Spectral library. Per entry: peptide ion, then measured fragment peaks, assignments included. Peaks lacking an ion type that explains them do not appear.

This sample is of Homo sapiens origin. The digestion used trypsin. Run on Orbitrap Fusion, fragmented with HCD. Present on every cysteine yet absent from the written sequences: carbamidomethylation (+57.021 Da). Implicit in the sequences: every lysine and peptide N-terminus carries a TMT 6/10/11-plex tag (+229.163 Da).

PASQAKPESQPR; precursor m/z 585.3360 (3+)
741.9192(12%) b10²⁺
713.3553(33%) y6
684.3855(7%) b5
678.8699(11%) y10²⁺
677.8876(8%) b9²⁺
634.3770(13%) b8²⁺
613.3500(9%) b4
557.3582(7%) internal-QAK
521.3251(28%) b6²⁺
487.2621(21%) y4
398.2592(9%) b2
272.1696(11%) y2
255.1445(24%) y2-NH3
230.1695(100%) tag ion
175.1185(22%) y1
158.0919(10%) y1-NH3
ID confidence: 99%

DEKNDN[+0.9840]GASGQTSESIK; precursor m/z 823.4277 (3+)
1408.7037(8%) y12
1293.6803(34%) y11
1275.6580(6%) y11-H2O
1175.5790(11%) b6
1078.6010(13%) y8
1060.5614(8%) b5
981.9463(7%) b15-NH3²⁺
893.5073(20%) y6
817.4228(9%) precursor-H2O³⁺
792.4688(25%) y5
788.3847(13%) b11²⁺
705.4267(13%) y4
695.8441(8%) b9²⁺
652.3273(8%) b8²⁺
638.3335(11%) y11-H2O²⁺
616.8102(9%) b7²⁺
588.2992(100%) b6²⁺
576.3881(26%) y3
539.7917(22%) y8²⁺
530.7860(51%) b5²⁺
489.3578(12%) y2
474.2401(6%) b2
376.2740(44%) y1
345.1966(13%) b1
230.1694(43%) tag ion
ID confidence: 99%

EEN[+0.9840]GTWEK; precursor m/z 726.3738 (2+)
1093.5405(16%) y7
1076.4664(25%) b7
964.4875(10%) y6
947.4271(16%) b6
929.4227(5%) b6-H2O
919.4344(9%) a6
849.4644(44%) y5
792.4410(6%) y4
761.3520(27%) b5
733.3579(13%) a5
717.3665(10%) precursor-H2O²⁺
691.3970(17%) y3
660.3000(13%) b4
603.2799(67%) b3
505.3196(17%) y2
488.2527(16%) b2
460.2603(11%) a2
376.2744(48%) y1
359.2108(26%) b1
331.2163(19%) a1
230.1696(100%) tag ion
159.0919(6%) imm(W)
ID confidence: 99%